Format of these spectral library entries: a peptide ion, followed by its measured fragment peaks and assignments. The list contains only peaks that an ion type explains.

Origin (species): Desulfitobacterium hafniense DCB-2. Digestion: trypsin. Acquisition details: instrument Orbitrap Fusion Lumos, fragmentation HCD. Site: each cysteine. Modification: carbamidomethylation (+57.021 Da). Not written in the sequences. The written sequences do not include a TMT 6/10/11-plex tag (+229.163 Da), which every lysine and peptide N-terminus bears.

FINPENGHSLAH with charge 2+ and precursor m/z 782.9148
110.07(78.5) <immonium H>
156.08(82.0) <y1>
227.12(23.2) <y2>
230.17(61.1) <cleaved tag>
377.24(41.6) <b1>
490.33(26.0) <b2>
604.37(100.0) <b3>
830.47(27.3) <b5>
944.51(34.9) <b6>
1001.53(25.1) <b7>
Confidence in the match: high

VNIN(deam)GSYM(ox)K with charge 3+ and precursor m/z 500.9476
136.08(89.9) <immonium Y>
200.14(12.4) <NI-CO internal>
228.14(10.8) <NI internal>
230.17(62.2) <cleaved tag>
301.25(14.3) <a1>
329.24(31.2) <b1>
376.28(78.8) <y1>
415.29(9.3) <a2>
443.29(100.0) <b2>
459.32(82.7) <y2-CH4SO>
523.32(49.1) <y2>
528.38(26.4) <a3>
556.37(35.0) <b3>
622.38(17.4) <y3-CH4SO>
671.40(33.8) <b4>
728.42(29.6) <b5>
787.46(16.1) <a6>
797.44(20.9) <b6-H2O>
815.45(21.9) <b6>
Confidence in the match: high

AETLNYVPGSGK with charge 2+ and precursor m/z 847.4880
230.17(39.4) <cleaved tag>
301.21(15.2) <b1>
402.26(17.7) <a2>
430.25(22.8) <b2>
433.30(6.9) <y2>
520.34(6.7) <y3>
531.30(13.7) <b3>
577.36(8.5) <y4>
616.39(14.1) <a4>
644.39(13.8) <b4>
674.41(100.0) <y5>
758.43(54.3) <b5>
773.48(14.8) <y6>
893.50(15.6) <a6>
921.49(44.8) <b6>
1020.57(33.3) <b7>
1050.58(7.6) <y8>
Confidence in the match: high